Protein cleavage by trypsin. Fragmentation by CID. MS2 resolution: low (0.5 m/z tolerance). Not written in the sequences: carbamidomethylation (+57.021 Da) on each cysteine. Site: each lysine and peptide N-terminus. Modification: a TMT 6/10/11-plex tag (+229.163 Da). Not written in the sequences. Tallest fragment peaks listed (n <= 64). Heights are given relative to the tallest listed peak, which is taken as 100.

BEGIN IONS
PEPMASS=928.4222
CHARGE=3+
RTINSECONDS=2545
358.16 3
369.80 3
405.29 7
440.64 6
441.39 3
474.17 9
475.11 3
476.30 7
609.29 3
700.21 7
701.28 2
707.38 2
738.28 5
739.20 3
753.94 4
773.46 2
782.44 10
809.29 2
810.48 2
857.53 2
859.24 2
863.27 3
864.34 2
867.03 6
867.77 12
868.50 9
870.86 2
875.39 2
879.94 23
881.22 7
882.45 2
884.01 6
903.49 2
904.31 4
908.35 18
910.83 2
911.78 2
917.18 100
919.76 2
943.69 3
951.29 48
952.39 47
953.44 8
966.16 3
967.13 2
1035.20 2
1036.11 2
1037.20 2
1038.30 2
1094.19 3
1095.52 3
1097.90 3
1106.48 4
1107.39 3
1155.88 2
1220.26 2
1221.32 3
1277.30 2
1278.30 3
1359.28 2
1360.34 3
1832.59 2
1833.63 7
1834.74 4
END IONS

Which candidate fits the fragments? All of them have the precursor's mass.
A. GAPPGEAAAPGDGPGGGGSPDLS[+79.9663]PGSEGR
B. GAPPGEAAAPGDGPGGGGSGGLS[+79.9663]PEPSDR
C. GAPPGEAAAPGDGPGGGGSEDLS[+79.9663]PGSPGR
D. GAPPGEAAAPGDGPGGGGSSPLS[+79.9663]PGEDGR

The answer is B. For the b and y ions, the match counts are 16 for A, 18 for B, 14 for C and 16 for D.

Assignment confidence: secure
Peak labels: 358.16: b2; 474.17: y4; 475.11: y4 M+1; 609.29: b5; 700.21: y6; 701.28: y6 M+1; 738.28: b6; 753.94: y16^2+; 782.44: y17^2+; 809.29: b7; 859.24: y19-18^2+; 867.03: y7; 867.77: y20-98^2+; 868.50: y19^2+; 908.35: y20-17^2+ or y20-18^2+; 917.18: y20^2+; 951.29: b9; 1037.20: y9; 1094.19: y10; 1106.48: b25-98^2+; 1221.32: y12-17; 1278.30: y13-17; 1832.59: y20